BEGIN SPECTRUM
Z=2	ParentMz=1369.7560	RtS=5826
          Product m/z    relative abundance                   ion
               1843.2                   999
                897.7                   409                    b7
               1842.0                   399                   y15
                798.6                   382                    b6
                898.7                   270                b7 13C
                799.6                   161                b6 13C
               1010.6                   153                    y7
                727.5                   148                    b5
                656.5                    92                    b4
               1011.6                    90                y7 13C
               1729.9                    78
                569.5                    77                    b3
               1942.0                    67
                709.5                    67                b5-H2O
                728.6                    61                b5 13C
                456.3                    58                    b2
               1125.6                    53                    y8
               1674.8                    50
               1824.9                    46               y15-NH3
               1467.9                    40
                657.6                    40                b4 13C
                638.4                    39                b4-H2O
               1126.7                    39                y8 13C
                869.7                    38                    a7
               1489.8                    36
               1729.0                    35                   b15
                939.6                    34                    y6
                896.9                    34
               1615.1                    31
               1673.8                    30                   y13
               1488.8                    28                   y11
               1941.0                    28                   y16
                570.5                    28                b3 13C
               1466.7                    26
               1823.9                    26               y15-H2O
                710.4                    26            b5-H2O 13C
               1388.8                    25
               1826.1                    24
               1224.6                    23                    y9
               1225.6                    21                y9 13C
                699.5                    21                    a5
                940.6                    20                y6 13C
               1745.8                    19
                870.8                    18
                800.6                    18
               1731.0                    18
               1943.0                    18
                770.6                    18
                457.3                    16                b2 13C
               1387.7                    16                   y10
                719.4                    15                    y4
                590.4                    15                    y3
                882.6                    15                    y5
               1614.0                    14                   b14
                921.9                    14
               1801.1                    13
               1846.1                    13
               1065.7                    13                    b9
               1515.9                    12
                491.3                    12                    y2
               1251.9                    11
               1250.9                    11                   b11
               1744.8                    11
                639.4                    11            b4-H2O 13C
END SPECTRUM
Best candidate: (tmt)-LLLSAAVPAGQTYVDAGYEVDK(tmt)
Certainty: 99%
Mods: a TMT 6/10/11-plex tag on the N-terminus and a TMT 6/10/11-plex tag on K22
Formula: C119[13C]8H202N26[15N]2O38
Error: +1.1 ppm
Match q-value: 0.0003
From protein: Chitotriosidase-1 (CHIT1, Q13231)
Residues: 178-199
Order not shown by the fragments: L1-L2, P8-A9, G10-Q11, D21-K22

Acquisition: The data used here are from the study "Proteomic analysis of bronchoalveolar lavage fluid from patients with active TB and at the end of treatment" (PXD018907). The sample was obtained from Homo sapiens. Sample details: material: bronchoalveolar lavage fluid supernatant; mixed groups: active TB pretreatment and end of treatment in one TMT set; extract: albumin and IgG depleted, C18 StageTip fractionated peptides; fraction: fraction 7. Digest: trypsin. Peptides were fragmented with CID and the spectra were recorded on Orbitrap Fusion Lumos. The fragment scans are low resolution (about ±0.5 m/z).